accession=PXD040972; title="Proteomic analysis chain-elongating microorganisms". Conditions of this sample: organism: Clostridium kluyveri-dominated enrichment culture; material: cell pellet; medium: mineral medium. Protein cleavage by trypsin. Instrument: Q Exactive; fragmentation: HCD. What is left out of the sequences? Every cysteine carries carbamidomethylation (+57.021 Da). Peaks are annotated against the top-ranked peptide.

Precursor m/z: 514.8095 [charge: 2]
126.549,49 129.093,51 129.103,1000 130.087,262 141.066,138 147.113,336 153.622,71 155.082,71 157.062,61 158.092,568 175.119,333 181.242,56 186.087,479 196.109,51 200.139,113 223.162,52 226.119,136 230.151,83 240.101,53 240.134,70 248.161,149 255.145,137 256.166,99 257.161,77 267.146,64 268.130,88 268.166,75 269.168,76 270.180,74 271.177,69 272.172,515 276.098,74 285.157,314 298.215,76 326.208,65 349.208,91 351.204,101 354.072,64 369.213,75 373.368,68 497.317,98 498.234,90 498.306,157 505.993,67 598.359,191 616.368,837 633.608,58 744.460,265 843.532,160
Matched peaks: y1 +K (147.113), y2 +T (248.161), y3 +T (349.208), y6 +PGI (616.368), y7 +K (744.460), y8 +V (843.532), b2 +NA (186.087), b3 +V (285.157), y1-18 (129.103), y1-17 (130.087), y2-18 (230.151), y6-18 (598.359), b3-18 (267.146), b3-17 (268.130), a2 (158.092), a3 (257.161), int(PG) (155.082), int(PGI) (268.166), int(PGIT) (369.213)
Plausible peptides: {"NAVKPGITTK": "99%"}
PTMs: none; Calculated monoisotopic mass: 1027.6026 Da; Precursor error: +1.8 ppm; Matched intensity: 62%; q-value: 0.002; Neutral mass: 1027.604 Da